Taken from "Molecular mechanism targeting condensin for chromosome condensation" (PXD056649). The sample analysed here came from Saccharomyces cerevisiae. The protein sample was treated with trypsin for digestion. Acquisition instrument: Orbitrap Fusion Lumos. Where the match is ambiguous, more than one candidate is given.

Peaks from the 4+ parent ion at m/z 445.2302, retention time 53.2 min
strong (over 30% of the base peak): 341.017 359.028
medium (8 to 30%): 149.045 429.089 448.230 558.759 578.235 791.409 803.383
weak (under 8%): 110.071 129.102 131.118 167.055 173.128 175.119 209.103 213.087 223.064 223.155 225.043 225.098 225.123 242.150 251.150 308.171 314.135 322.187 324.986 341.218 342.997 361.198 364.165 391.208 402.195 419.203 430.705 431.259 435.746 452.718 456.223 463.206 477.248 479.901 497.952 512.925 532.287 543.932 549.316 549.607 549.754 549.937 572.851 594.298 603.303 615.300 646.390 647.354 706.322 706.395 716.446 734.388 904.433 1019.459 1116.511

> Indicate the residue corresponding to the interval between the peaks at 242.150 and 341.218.
Delta = 99.068; match: valine (V) (residue mass 99.068).

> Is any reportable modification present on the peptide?
Yes, namely carbamidomethylation on C14.

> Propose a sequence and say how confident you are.
LQVAHLPDTPKDQC[+57.0215]R
Conf.: 0.99
Runners-up: none

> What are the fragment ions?
558.759 y9^2, 803.383 y6, 578.235 y4, 452.718 y7^2, 615.300 y10^2, 402.195 y6^2, 1116.511 y9, 463.206 y3, 456.223 y11^3, 532.287 b5-17, 549.754 y9-18^2, 242.150 b2, 175.119 y1, 549.316 b5, 110.071 imm H, 308.171 VAH internal, 322.187 AHL internal, 479.901 y12^3, 512.925 y13^3, 904.433 y7, 314.135 PDT internal, 341.218 b3, 1019.459 y8, 225.123 b2-17

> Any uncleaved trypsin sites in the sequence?
Missed sites: 1, after K11.

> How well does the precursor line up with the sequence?
Taking 445.2308 as the calculated m/z, the error equals -1.4 ppm.

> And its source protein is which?
Putative RNA-binding protein involved in heterochromatin assembly (NRP1, P32770), residues 8 to 22.

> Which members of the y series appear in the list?
y1, y3, y4, y6, y7, y8, y9, y10, y11, y12 and y13.